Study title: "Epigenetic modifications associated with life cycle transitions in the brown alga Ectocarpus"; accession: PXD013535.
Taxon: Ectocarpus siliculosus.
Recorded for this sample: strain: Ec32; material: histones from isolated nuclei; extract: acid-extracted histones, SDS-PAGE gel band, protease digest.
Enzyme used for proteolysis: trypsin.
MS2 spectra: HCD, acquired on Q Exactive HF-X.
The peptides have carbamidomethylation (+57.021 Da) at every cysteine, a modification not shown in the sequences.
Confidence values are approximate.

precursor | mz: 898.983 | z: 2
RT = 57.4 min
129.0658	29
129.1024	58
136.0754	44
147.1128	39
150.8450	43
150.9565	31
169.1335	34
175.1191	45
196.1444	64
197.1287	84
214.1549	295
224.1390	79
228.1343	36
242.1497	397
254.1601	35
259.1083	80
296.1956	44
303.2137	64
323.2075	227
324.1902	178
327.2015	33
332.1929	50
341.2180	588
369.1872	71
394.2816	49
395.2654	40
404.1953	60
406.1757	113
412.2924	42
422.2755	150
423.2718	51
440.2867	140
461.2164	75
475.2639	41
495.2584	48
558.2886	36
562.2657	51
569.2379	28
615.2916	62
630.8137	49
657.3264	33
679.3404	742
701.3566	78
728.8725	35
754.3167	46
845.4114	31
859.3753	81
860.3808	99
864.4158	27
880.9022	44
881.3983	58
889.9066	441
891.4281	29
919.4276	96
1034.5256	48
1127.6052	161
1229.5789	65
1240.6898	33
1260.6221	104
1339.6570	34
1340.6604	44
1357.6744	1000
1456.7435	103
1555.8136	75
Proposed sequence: QIVVPPELGYPEGDRK
Conf.: 99%
Not ruled out: -
Intensity explained: 68%
Bonds covered: 10 of 15
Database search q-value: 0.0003
Order taken from the database: Q1-I2, P6-E7, L8-G9, P11-E12, G13-D14
Peak annotations:
129.0658	29 "none"
129.1024	58 "y1-H2O"
136.0754	44 "imm. Y"
147.1128	39 "y1"
150.8450	43 "none"
150.9565	31 "none"
169.1335	34 "internal VP-CO"
175.1191	45 "none"
196.1444	64 "none"
197.1287	84 "internal VP"
214.1549	295 "a2"
224.1390	79 "b2-H2O"
228.1343	36 "none"
242.1497	397 "b2"
254.1601	35 "none"
259.1083	80 "none"
296.1956	44 "internal VVP"
303.2137	64 "y2"
323.2075	227 "b3-H2O"
324.1902	178 "b3-NH3"
327.2015	33 "none"
332.1929	50 "none"
341.2180	588 "b3"
369.1872	71 "none"
394.2816	49 "none"
395.2654	40 "none"
404.1953	60 "none"
406.1757	113 "none"
412.2924	42 "a4"
422.2755	150 "b4-H2O"
423.2718	51 "none"
440.2867	140 "b4"
461.2164	75 "none"
475.2639	41 "y4"
495.2584	48 "none"
558.2886	36 "none"
562.2657	51 "none"
569.2379	28 "none"
615.2916	62 "none"
630.8137	49 "y11²⁺"
657.3264	33 "internal PPELGY"
679.3404	742 "y12²⁺"
701.3566	78 "y6"
728.8725	35 "y13²⁺"
754.3167	46 "none"
845.4114	31 "none"
859.3753	81 "none"
860.3808	99 "none"
864.4158	27 "y7"
880.9022	44 "none"
881.3983	58 "none"
889.9066	441 "none"
891.4281	29 "none"
919.4276	96 "none"
1034.5256	48 "y9"
1127.6052	161 "none"
1229.5789	65 "none"
1240.6898	33 "none"
1260.6221	104 "y11"
1339.6570	34 "y12-H2O"
1340.6604	44 "y12-H2O 13C"
1357.6744	1000 "y12"
1456.7435	103 "y13"
1555.8136	75 "y14"